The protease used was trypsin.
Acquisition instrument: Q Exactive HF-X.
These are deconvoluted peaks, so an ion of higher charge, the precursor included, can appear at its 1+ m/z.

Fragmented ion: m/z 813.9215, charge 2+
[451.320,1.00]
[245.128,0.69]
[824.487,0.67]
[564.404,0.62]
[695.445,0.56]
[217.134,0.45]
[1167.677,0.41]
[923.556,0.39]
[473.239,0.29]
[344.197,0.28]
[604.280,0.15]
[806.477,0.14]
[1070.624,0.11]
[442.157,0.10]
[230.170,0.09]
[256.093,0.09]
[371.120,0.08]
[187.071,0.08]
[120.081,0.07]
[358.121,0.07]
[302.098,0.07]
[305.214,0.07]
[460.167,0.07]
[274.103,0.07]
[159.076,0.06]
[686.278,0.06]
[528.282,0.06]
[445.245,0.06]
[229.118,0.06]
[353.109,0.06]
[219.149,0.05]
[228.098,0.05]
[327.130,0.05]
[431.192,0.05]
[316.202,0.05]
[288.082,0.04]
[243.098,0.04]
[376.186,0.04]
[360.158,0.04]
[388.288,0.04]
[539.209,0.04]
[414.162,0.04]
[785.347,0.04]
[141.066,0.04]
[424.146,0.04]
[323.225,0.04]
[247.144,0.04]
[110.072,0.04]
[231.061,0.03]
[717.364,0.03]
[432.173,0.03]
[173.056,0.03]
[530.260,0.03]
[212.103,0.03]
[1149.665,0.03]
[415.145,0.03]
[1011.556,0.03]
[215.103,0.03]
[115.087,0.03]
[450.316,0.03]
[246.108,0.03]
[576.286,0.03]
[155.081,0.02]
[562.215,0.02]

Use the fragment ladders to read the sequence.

The precursor's neutral mass is 1625.828 Da, given m/z 813.9215 and charge 2+.

y ladder from the C-terminus, baseline water + proton = 19.018:
y1 451.320: +432.302 = K(+304.21)
y2 564.404: +113.084 = L/I
y3 695.445: +131.041 = M
y4 824.487: +129.042 = E
y5 923.556: +99.069 = V
y6 1070.624: +147.068 = F
y7 1167.677: +97.053 = P
Going from the last y ion to the whole peptide (MH+): 459.16 = an unread stretch

Starting from a proton (1.007), the b series reads from the N-terminus:
b 187.071: +186.064 = perhaps W, or A + D, or E + G (order unknown)
b 302.098: +115.027 = D
b 460.167: +158.069 = perhaps A + S, or G + T (order unknown)

So far the sequence reads <gap 186.064>D<gap 158.069>PFVEMLK[TMTpro], with masses in place of the unread parts. Any L could be I.

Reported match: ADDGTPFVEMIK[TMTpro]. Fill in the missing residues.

- AD: calculated 186.064, observed 186.064
- GT: calculated 158.069, observed 158.069
The whole peptide comes to 1625.830 Da, against 1625.828 measured.

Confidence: 99%
Peak annotations: 451.320 [y1], 564.404 [y2], 695.445 [y3], 824.487 [y4], 923.556 [y5], 1070.624 [y6], 1167.677 [y7], 187.071 [b2], 302.098 [b3], 460.167 [b5], 806.477 [y4-H2O], 1149.665 [y7-H2O], 442.157 [b5-H2O], 539.209 [b6-H2O], 686.278 [b7-H2O], 785.347 [b8-H2O], 159.076 [a2], 274.103 [a3], 432.173 [a5], 173.056 [int(DG)], 217.134 [int(PF-CO)], 219.149 [int(FV-CO)], 229.118 [int(VE)], 231.061 [int(DD)], 245.128 [int(PF)], 247.144 [int(FV)], 288.082 [int(DDG)], 344.197 [int(PFV)], 360.158 [int(VEM)], 376.186 [int(FVE)], 445.245 [int(TPFV)], 473.239 [int(PFVE)], 604.280 [int(PFVEM)], 717.364 [int(PFVEMI)], 120.081 [imm F], 305.214 [cleaved tag]